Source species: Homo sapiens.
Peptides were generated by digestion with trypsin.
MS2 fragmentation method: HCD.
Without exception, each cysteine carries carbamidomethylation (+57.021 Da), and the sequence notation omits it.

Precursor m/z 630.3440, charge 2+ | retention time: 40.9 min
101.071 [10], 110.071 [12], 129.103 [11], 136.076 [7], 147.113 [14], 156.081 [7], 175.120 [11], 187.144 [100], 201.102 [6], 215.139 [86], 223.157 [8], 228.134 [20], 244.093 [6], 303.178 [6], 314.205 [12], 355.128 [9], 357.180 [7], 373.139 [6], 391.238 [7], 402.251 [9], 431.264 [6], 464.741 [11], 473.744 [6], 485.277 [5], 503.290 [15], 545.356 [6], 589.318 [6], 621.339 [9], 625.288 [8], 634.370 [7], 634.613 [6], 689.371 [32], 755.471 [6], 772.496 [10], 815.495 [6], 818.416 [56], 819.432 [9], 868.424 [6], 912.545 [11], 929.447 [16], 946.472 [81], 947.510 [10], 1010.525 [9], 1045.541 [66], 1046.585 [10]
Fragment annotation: 175.120: y1 | 303.178: y2 | 402.251: y3 | 503.290: y4 | 689.371: y5 | 818.416: y6 | 946.472: y7 | 473.744: y7(2+) | 1045.541: y8 | 215.139: b2 | 314.205: b3 | 485.277: y4-H2O | 929.447: y7-NH3 | 464.741: y7-H2O(2+) | 187.144: a2 | 621.339: prec-H2O(2+) | 228.134: VQ internal | 101.071: Q immonium
Top candidate: TLVQEWTVQR
Conf.: 0.99
Elemental formula: C56H90N16O17
Monoisotopic mass: 1258.6670 Da
Error: +5.1 ppm
Explained intensity: 72%
Cleavages seen: 8 of 9
Source protein: von Willebrand factor (VWF, P04275)
Precursor neutral mass: 1258.673 Da